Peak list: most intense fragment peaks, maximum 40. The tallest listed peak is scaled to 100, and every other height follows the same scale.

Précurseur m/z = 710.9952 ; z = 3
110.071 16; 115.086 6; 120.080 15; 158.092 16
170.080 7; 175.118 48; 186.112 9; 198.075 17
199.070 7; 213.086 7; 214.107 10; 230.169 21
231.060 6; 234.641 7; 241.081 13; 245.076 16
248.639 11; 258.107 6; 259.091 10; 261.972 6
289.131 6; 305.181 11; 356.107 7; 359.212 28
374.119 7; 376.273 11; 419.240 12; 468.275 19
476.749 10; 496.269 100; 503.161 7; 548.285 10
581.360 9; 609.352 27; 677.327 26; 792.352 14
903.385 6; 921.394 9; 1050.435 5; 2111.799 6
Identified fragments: 175.118 [y1], 419.240 [y3], 548.285 [y4], 677.327 [y5], 792.352 [y6], 921.394 [y7], 1050.435 [y8], 359.212 [b1], 496.269 [b2], 248.639 [b2++], 609.352 [b3], 305.181 [b3++], 476.749 [b6++], 158.092 [y1-NH3], 289.131 [y2-NH3], 903.385 [y7-H2O], 468.275 [a2], 581.360 [a3], 231.060 [int DD], 241.081 [int EE-H2O], 245.076 [int DE], 259.091 [int EE], 356.107 [int DEE-H2O], 374.119 [int DEE], 503.161 [int DEEE], 110.071 [H immonium], 230.169 [cleaved tag]
ID: [+229.1629]-EHLLDDEEEDEEIMR
Match probability: 0.99
Modified residues: a TMT 6/10/11-plex tag on the N-terminus
Chemical formula: C85[13C]4H140N21[15N]O36S
Precursor error: +0.6 ppm
Explained intensity: 80%
Cleavages seen: 11 of 14
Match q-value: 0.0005
Protein match: WD repeat-containing protein 7 (WDR7, Q9Y4E6)
Location: 756-770
Species: Homo sapiens
Neutral mass: 2129.964 Da

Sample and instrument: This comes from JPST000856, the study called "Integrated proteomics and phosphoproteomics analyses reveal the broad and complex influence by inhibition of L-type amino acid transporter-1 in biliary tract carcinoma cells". The biological material was derived from Homo sapiens. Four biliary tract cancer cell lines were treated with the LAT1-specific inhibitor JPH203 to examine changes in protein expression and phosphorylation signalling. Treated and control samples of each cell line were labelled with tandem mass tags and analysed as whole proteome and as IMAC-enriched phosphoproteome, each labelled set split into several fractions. Sample conditions: strain: KKU-055; material: biliary tract cancer cells; extract: whole proteome. Proteolysis: trypsin. Spectrometer: Q Exactive.